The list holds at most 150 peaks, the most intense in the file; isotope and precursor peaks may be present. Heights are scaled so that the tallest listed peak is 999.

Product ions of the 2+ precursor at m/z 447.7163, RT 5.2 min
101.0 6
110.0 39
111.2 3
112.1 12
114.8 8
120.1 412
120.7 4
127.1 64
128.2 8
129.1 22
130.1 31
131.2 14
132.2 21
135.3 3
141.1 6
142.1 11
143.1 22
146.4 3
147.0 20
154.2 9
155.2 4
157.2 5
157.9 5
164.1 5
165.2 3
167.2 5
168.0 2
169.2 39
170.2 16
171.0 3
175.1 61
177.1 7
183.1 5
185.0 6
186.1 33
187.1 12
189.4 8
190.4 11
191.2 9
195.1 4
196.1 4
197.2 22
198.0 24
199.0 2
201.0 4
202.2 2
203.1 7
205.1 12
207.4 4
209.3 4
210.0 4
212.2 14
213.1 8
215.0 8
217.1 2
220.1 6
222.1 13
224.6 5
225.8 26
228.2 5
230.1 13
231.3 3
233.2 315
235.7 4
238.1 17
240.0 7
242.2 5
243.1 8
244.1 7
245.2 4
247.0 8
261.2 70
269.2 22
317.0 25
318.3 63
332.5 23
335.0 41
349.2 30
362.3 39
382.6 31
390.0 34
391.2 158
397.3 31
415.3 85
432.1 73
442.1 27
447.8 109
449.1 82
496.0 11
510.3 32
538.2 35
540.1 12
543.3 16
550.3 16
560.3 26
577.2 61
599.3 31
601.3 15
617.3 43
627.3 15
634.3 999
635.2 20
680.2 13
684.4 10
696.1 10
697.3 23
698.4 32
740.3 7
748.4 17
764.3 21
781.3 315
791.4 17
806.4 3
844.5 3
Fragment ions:
120.1  imm. F
175.1  y1
233.2  a2
261.2  b2
335.0  y2
391.2  y6++
432.1  y3-NH3
560.3  b5
577.2  y4
617.3  y5-NH3
634.3  y5
635.2  y5 isotope
764.3  y6-NH3
781.3  y6
Putative peptide: LFGQNC(+57.02)R
ID confidence: 0.95
Modified residues: carbamidomethylation on C6; Chemical formula: C37H59N13O11S; Calculated mass: 893.4178 Da; Precursor mass error: +0.3 ppm; Cleavages seen: 5 of 6; Residues the ladder does not order: Q4-N5

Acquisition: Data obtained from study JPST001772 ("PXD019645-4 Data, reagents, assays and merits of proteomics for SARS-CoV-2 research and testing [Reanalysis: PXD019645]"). For digestion, trypsin was used. Acquisition was done on Orbitrap Fusion Lumos. Fragment masses are of low resolution, good to about 0.5 m/z.